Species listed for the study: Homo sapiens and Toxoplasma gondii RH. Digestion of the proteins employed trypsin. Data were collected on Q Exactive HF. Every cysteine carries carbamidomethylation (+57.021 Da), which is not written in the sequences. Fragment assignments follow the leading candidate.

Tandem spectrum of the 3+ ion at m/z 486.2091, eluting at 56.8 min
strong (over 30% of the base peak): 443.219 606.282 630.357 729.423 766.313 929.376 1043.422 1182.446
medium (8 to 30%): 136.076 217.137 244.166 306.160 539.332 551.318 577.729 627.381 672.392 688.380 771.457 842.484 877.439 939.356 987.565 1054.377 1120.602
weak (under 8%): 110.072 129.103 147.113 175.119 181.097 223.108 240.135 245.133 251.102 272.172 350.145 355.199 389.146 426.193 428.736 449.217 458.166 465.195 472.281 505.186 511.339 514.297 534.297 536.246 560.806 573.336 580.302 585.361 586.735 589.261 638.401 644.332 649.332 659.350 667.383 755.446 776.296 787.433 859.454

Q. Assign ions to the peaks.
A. 175.119 y1, 306.160 y2, 443.219 y3, 606.282 y4, 766.313 y5, 929.376 y6, 465.195 y6^2, 1043.422 y7, 586.735 y8^2, 426.193 y3-17, 589.261 y4-17, 577.729 y8-18^2, 110.072 H immonium, 136.076 Y immonium

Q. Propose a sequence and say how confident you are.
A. NGLENYCYHMR (99%)
Further peaks fit a co-eluting peptide: KPLPDHVSIVEPK (3+, m/z 486.95): 147.113 y1, 244.166 y2, 472.281 y4, 551.318 b5, 585.361 y5, 672.392 y6, 688.380 b6, 771.457 y7, 987.565 b9, 1120.602 y10